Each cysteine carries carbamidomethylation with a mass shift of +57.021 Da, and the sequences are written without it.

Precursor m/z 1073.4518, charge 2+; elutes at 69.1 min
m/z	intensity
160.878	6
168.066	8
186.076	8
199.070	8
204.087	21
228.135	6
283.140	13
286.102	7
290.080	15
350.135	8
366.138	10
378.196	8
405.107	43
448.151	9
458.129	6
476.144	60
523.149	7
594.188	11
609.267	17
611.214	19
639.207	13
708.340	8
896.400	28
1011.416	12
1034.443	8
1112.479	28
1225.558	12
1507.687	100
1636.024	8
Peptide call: CEDAYPGQITDGMVCAGSSK
Estimated confidence: 99%
PTMs: only the fixed ones
Molecular formula: C86H136N24O34S3
Monoisotopic mass: 2144.8813 Da
Mass error: +3.6 ppm
Backbone bonds with an ion: 11 of 19
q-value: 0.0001
Stretches of unproven order: C1-E2, P6-Q8, G12-M13, C15-A16, G17-K20
Identified fragments: 378.196 (y4), 609.267 (y6), 708.340 (y7), 896.400 (y9), 1011.416 (y10), 1112.479 (y11), 1225.558 (y12), 1507.687 (y15), 290.080 (b2), 405.107 (b3), 476.144 (b4), 639.207 (b5), 1034.443 (b9), 458.129 (b4-H2O), 448.151 (a4), 611.214 (a5), 283.140 (int(PGQ)), 350.135 (int(DAY))

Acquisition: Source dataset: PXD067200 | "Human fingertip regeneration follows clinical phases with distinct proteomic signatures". The sample derives from Homo sapiens. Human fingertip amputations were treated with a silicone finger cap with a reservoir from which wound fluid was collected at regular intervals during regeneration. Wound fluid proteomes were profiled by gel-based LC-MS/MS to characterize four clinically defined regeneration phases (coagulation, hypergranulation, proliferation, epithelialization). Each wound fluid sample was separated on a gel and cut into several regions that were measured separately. Sample conditions: material: wound fluid; clinical group: fingertip amputation wound; treatment: silicone finger cap. The enzyme used for digestion was trypsin. Mass spectrometer used: Q Exactive HF.